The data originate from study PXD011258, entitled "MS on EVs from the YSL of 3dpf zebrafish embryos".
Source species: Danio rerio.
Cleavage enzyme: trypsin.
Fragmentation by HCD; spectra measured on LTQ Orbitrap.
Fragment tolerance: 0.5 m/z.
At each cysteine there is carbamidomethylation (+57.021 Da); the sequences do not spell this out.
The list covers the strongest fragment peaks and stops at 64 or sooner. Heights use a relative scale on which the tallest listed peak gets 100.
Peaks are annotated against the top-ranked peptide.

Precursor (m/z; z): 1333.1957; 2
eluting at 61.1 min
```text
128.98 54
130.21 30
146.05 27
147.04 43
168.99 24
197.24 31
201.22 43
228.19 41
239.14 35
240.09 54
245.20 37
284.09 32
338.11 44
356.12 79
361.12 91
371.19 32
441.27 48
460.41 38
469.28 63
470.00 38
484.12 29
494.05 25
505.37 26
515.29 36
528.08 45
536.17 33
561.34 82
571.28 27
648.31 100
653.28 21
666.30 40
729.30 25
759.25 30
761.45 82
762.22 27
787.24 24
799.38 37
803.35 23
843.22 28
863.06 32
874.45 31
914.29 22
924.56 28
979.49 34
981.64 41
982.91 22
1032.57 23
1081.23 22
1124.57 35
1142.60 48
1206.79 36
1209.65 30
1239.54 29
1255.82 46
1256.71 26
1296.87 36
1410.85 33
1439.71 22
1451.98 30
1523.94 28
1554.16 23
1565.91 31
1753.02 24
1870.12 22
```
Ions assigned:
ion	m/z
y1 +K	147.04
y3 +TI	361.12
y4 +V	460.41
y5 +T	561.34
y6 +S	648.31
y7 +L	761.45
y8 +Y	924.56
y9 +G	981.64
y11 +NN	1209.65
y12 +S	1296.87
y13 +N	1410.85
y14 +L	1523.94
y16 +TQ	1753.02
b3 +KQV	356.12
b4 +L	469.28
b7 +SNE	799.38
b10 +NTQ	1142.60
b11 +L	1255.82
b15++	843.22
y1-H2O	128.98
b2-H2O	239.14
b2-NH3	240.09
b3-H2O	338.11
b6-NH3	653.28
b10-H2O	1124.57
b13-NH3	1439.71
a4	441.27
b11 13C	1256.71
Best match: KQVLSNENTQLNSNNGYLSTVTIK [99%]
Modifications: none | Formula: C113H189N33O41 | Precursor error: +1.9 ppm | Matched intensity: 55% | Protein's organism: Bos taurus